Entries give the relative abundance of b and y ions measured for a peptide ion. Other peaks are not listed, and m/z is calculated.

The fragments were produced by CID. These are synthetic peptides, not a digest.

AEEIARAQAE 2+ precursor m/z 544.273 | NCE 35
201.087	22	b2
219.098	37	y2
330.130	27	b3
347.156	7	y3
371.198	2	b7^2
379.711	1	y7^2
418.193	15	y4
435.227	24	b8^2
443.214	28	b4
444.233	27	y8^2
470.746	81	b9^2
508.754	7	y9^2
514.251	28	b5
574.294	30	y5
645.331	59	y6
670.352	54	b6
741.389	31	b7
758.416	33	y7
869.448	100	b8
887.458	38	y8
940.485	39	b9

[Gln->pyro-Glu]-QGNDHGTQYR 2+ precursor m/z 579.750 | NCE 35
175.119	5	y1
283.104	4	b3
338.182	12	y2
381.188	38	y6^2
398.131	2	b4
438.702	4	y7^2
466.241	12	y3
495.723	3	y8^2
524.234	1	y9^2
535.190	34	b5
567.289	17	y4
592.211	8	b6
624.310	100	y5
693.259	6	b7
761.369	13	y6
821.317	9	b8
984.381	8	b9

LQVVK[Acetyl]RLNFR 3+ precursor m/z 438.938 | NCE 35
242.150	14	b2
341.218	3	b3
353.211	1	y5^2
487.798	19	y7^2
537.333	100	y8^2
601.362	12	y9^2

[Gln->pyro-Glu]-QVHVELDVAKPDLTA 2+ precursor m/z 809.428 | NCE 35
304.187	3	y3
348.167	51	b3
419.214	25	y4
447.235	49	b4
516.266	56	y5
576.278	76	b5
600.325	2	b11^2
644.361	53	y6
657.838	12	b12^2
689.362	59	b6
704.378	19	y13^2
714.380	16	b13^2
715.398	45	y7
753.912	1	y14^2
764.904	27	b14^2
814.467	9	y8
903.457	79	b8
929.494	48	y9
974.494	100	b9
1042.578	37	y10
1102.589	44	b10
1171.620	52	y11
1270.689	13	y12
1314.669	5	b12
1427.753	6	b13

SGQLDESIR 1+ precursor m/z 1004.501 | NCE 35
375.235	24	y3
501.230	3	b5
504.278	100	y4
619.305	6	y5
630.273	3	b6
717.305	5	b7
732.389	5	y6
830.389	7	b8
860.447	6	y7
917.469	4	y8

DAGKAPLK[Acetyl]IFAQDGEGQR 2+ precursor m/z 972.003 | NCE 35
360.199	8	y3
372.188	7	b4
443.225	17	b5
468.779	3	b9^2
489.242	4	y4
504.231	2	y9^2
540.278	1	b6
542.313	4	b10^2
546.263	37	y5
577.832	1	b11^2
641.861	2	b12^2
645.826	16	y11^2
653.362	14	b7
661.290	12	y6
699.375	2	b13^2
702.367	2	y12^2
727.886	3	b14^2
750.894	13	y13^2
786.412	17	y14^2
789.349	10	y7
792.407	2	b15^2
820.918	5	b16^2
823.467	7	b8
850.460	12	y15^2
860.386	19	y8
878.971	25	y16^2
884.947	9	b17^2
914.489	61	y17^2
936.551	24	b9
1007.454	32	y9
1083.620	10	b10
1120.538	21	y10
1154.657	7	b11
1282.715	8	b12
1290.644	35	y11
1397.742	32	b13
1403.728	3	y12
1454.764	2	b14
1500.781	100	y13
1571.818	27	y14
1583.806	4	b15
1640.828	1	b16
1768.886	3	b17

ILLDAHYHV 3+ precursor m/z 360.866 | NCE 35
227.175	13	b2
313.656	13	y5^2
371.169	2	y6^2
427.711	100	y7^2
455.286	4	b4
482.256	3	b8^2
484.253	30	y8^2

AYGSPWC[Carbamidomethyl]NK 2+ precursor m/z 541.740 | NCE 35
235.108	26	b2
261.156	3	y2
292.129	8	b3
352.663	10	y5^2
379.161	36	b4
396.179	2	y6^2
421.186	5	y3
424.690	15	y7^2
476.214	3	b5
506.221	15	y8^2
607.266	3	y4
662.293	4	b6
704.318	100	y5
791.350	15	y6
822.324	3	b7
848.372	100	y7
936.367	2	b8

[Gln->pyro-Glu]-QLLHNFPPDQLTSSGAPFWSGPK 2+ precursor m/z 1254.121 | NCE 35
388.219	2	y4
475.266	9	b4
574.298	5	y5
589.309	36	b5
721.367	1	y6
736.378	64	b6
737.870	13	b13^2
818.420	30	y7
833.430	4	b7
886.436	15	y17^2
889.457	5	y8
893.942	1	b17^2
946.478	11	y9
959.970	3	y18^2
967.476	2	b18^2
1016.992	1	y19^2
1033.510	10	y10
1045.510	26	b9
1060.515	1	b19^2
1085.521	13	y20^2
1120.542	13	y11
1132.542	1	b21^2
1142.063	5	y21^2
1173.569	8	b10
1181.069	2	b22^2
1198.605	2	y22^2
1221.590	25	y12
1286.653	6	b11
1334.674	9	y13
1387.700	4	b12
1462.733	28	y14
1474.733	1	b13
1561.765	3	b14
1577.759	6	y15
1618.786	3	b15
1674.812	12	y16
1689.823	23	b16
1771.865	100	y17
1918.933	13	y18
1933.944	3	b18

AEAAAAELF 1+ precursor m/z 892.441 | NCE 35
343.161	2	b4
414.198	4	b5
485.235	6	b6
550.287	2	y5
614.278	26	b7
621.324	2	y6
692.361	3	y7
727.362	100	b8

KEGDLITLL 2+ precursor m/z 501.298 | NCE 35
215.600	22	b4^2
245.186	33	y2
328.684	3	b6^2
346.234	37	y3
379.208	6	b7^2
430.193	4	b4
435.750	66	b8^2
459.318	9	y4
543.277	15	b5
572.402	3	y5
656.361	81	b6
757.409	73	b7
870.493	100	b8